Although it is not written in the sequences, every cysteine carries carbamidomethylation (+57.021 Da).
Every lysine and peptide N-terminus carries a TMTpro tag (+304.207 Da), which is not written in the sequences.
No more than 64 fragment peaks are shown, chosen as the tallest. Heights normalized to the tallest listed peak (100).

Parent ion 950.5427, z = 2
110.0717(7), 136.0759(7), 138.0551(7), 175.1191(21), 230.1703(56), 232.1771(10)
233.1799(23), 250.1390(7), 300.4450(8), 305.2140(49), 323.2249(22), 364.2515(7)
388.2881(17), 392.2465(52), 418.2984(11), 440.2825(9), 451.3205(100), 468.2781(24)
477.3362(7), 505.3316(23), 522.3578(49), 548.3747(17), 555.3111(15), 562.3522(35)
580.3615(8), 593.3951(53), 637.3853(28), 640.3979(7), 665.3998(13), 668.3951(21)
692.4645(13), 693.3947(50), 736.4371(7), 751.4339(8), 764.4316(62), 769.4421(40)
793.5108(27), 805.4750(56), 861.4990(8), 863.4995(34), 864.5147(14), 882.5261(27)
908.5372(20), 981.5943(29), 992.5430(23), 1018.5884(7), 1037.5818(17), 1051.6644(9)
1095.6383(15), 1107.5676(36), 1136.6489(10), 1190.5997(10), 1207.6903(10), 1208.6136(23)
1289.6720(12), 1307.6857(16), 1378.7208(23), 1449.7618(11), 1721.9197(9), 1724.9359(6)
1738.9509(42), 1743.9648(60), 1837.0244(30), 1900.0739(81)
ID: SLGMAVEDTVAAK
Confidence: very high
Calculated monoisotopic mass: 1899.0632 Da
Matched intensity: 56%
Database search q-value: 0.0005
Residues the ladder does not order: none
Fragment matches: 305.2140 -> intact tag, 364.2515 -> a1+, 392.2465 -> b1+, 451.3205 -> y1+, 477.3362 -> a2+, 505.3316 -> b2+, 522.3578 -> y2+, 562.3522 -> b3+, 593.3951 -> y3+, 665.3998 -> a4+, 692.4645 -> y4+, 693.3947 -> b4+, 736.4371 -> a5+, 764.4316 -> b5+, 793.5108 -> y5+, 863.4995 -> b6+, 908.5372 -> y6+, 992.5430 -> b7+, 1037.5818 -> y7+, 1107.5676 -> b8+, 1136.6489 -> y8+, 1190.5997 -> b9-H2O+, 1207.6903 -> y9+, 1208.6136 -> b9+, 1289.6720 -> b10-H2O+, 1307.6857 -> b10+, 1378.7208 -> b11+, 1449.7618 -> b12+, 1900.0739 -> parent+

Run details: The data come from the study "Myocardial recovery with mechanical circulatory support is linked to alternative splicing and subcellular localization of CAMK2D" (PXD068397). Sample origin: Homo sapiens. Protease used: trypsin. Measured on Q Exactive HF-X. The software merged each recognised isotope cluster into one peak at charge 1.